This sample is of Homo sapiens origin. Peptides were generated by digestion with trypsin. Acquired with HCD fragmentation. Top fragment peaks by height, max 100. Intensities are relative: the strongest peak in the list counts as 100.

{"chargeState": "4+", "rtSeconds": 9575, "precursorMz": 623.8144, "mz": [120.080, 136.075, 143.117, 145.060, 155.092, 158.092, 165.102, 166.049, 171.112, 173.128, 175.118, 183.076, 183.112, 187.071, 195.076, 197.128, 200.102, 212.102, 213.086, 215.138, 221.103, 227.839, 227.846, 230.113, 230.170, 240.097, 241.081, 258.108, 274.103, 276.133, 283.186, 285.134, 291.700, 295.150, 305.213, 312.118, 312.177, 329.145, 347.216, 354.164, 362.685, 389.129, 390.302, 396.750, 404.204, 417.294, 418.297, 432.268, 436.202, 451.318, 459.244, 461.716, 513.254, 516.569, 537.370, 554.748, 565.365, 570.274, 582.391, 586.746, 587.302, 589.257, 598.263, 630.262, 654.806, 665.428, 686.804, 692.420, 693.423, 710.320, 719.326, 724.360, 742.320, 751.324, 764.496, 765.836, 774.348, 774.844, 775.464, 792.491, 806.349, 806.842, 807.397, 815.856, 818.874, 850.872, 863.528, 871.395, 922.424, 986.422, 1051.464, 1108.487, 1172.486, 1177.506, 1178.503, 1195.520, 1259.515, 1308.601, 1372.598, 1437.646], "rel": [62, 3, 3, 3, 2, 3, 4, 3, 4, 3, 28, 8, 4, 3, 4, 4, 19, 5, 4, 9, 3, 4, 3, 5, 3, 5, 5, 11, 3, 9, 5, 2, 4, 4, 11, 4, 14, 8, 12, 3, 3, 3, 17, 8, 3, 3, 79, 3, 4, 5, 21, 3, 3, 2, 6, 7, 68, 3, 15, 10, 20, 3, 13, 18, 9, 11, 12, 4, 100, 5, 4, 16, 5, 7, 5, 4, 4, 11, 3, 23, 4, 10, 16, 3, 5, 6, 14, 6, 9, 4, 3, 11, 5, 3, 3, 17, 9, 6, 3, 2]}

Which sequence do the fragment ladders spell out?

The precursor's neutral mass is 2491.228 Da, given m/z 623.8144 and charge 4+.

y series, read from the C-terminus, beginning at water plus a proton (19.018):
y1 175.118: +156.100 = R
y2 312.177: +137.059 = H
y3 459.244: +147.067 = F
y4 587.302: +128.058 = Q
y5 724.360: +137.058 = H
y6 871.395: +147.035 = M(+15.99)
y7 986.422: +115.027 = D
y? 1172.486: +186.064 = perhaps W, or A + D, or E + G (order unknown)
y? 1259.515: +87.029 = S
y? 1372.598: +113.083 = L/I
Final y -> MH+: 1119.64 = a stretch that the mass alone does not identify

With a proton (1.007) as the starting point, the b ladder from the N-terminus reads:
b1 418.297: +417.290 = L/I with the terminal +304.21
b2 565.365: +147.068 = F
b3 693.423: +128.058 = Q
b4 792.491: +99.068 = V
b5 863.528: +71.037 = A

Given the precursor mass, the b ion at 863.528 and the y ion at 1372.598 break bonds that are 257.12 apart: perhaps A + W, or E + Q (order unknown)

So far the sequence reads (+304.21)-LFQVA<gap 257.12>LS<gap 186.064>DM(+15.99)HQFHR, with masses in place of the unread parts. Any L could be I.

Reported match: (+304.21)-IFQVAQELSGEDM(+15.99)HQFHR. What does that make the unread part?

QE accounts for the 257.12 gap (calc. 257.101).
GE accounts for the 186.064 gap (calc. 186.064).
The peptide's calculated mass is 2491.224 Da.

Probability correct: 99%
Annotated peaks: F immonium = 120.080 | internal VA-CO = 143.117 | internal SG = 145.060 | y1-NH3 = 158.092 | internal VA = 171.112 | y1 = 175.118 | internal GE = 187.071 | internal AQ = 200.102 | internal QE-CO = 230.113 | internal QE-H2O = 240.097 | internal QE = 258.108 | internal SGE = 274.103 | internal FQ = 276.133 | internal FH = 285.134 | y2-NH3 = 295.150 | cleaved tag = 305.213 | y2 = 312.177 | internal AQE = 329.145 | y5++ = 362.685 | internal SGED = 389.129 | a1 = 390.302 | y6-CH4SO++ = 404.204 | b1 = 418.297 | y6++ = 436.202 | y3 = 459.244 | a2 = 537.370 | y9-CH4SO++ = 554.748 | b2 = 565.365 | y4-NH3 = 570.274 | y9++ = 586.746 | y4 = 587.302 | y10-CH4SO++ = 598.263 | y10++ = 630.262 | y11-CH4SO++ = 654.806 | a3 = 665.428 | y11++ = 686.804 | b3 = 693.423 | y12-CH4SO++ = 719.326 | y5 = 724.360 | y12-H2O++ = 742.320 | y12++ = 751.324 | a4 = 764.496 | b4-NH3 = 775.464 | b4 = 792.491 | y13-H2O++ = 806.349 | y13-NH3++ = 806.842 | y6-CH4SO = 807.397 | y14-CH4SO++ = 818.874 | y14++ = 850.872 | b5 = 863.528 | y6 = 871.395 | y7-CH4SO = 922.424 | y7 = 986.422 | y8-CH4SO = 1051.464 | y9-CH4SO = 1108.487 | y9 = 1172.486 | y10-CH4SO = 1195.520 | y10 = 1259.515 | y11-CH4SO = 1308.601 | y11 = 1372.598 | y12-CH4SO = 1437.646